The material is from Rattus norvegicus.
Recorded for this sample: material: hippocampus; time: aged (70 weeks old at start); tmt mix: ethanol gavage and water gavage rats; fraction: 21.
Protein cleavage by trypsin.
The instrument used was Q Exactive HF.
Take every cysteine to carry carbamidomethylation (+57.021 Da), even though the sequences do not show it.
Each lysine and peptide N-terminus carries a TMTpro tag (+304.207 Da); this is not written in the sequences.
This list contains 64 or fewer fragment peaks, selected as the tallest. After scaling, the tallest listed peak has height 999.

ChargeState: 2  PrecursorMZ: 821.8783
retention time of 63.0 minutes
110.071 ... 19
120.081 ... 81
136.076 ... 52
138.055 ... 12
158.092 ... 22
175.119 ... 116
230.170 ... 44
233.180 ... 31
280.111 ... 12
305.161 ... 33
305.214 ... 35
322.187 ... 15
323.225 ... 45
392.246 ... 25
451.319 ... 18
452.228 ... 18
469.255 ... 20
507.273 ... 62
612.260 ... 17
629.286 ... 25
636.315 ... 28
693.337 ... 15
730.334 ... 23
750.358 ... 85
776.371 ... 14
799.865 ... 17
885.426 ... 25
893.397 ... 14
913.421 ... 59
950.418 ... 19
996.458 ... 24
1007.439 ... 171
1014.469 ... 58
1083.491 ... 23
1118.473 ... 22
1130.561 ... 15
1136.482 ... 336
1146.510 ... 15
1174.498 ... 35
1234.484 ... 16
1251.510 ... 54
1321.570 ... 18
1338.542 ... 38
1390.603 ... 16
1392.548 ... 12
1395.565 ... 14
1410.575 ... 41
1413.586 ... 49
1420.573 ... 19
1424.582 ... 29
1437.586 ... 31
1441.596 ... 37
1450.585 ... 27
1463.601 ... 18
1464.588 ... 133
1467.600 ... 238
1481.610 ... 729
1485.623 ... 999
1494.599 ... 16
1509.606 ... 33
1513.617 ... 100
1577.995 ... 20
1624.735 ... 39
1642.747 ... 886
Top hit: SDEGGYTCFFR
ID confidence: 99%
PTMs: only the fixed ones
Elemental formula: C66[13C]7H104N16[15N]2O23S
Precursor mass error: +0.2 ppm
Share of listed intensity explained: 46%
Bonds covered: 10 of 10
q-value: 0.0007
Protein match: Myelin-oligodendrocyte glycoprotein (Mog, Q63345)
Position in protein: 118-128
Peak identities: Imm-F (120.081); Imm-Y (136.076); y1-NH3 (158.092); y1 (175.119); y2-NH3 (305.161); cleaved tag (305.214); y2 (322.187); b1 (392.246); y3-NH3 (452.228); y3 (469.255); b2 (507.273); y4-NH3 (612.260); y4 (629.286); b3 (636.315); b4 (693.337); y5 (730.334); b5 (750.358); a6 (885.426); y6 (893.397); b6 (913.421); y7 (950.418); b7-H2O (996.458); y8 (1007.439); b7 (1014.469); y9-H2O (1118.473); y9 (1136.482); a8 (1146.510); b8 (1174.498); y10-NH3 (1234.484); y10 (1251.510); b9 (1321.570); precursor (1642.747)